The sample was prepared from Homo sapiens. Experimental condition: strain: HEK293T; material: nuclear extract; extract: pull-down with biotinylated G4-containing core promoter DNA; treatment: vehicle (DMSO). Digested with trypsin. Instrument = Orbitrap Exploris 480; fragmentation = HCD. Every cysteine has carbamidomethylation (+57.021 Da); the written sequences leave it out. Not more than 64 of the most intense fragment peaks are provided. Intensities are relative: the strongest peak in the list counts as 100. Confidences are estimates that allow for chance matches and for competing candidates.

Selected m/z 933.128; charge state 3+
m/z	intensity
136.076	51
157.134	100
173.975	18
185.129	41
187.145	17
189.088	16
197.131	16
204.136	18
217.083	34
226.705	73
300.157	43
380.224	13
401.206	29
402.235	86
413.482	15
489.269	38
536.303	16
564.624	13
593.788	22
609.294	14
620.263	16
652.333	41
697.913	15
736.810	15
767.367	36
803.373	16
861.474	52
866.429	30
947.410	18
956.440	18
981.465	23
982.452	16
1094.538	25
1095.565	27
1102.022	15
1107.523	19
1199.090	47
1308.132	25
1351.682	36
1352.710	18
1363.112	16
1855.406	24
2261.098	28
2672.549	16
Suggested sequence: ALDTPVMVHMDHVSAVLDVDYSPTGK
Match confidence: good
Molecular formula: C122H193N31O40S2
Calculated mass: 2796.3463 Da
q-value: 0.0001
Neutral mass: 2796.362 Da
Peak assignments: 136.076 Y immonium; 157.134 a2; 185.129 b2; 189.088 int DT-28; 197.131 int PV; 204.136 y2; 217.083 int DT; 300.157 b3; 401.206 b4; 402.235 y4; 489.269 y5; 652.333 y6; 767.367 y7; 866.429 y8; 981.465 y9; 1094.538 y10; 1199.090 y22^2; 1351.682 y13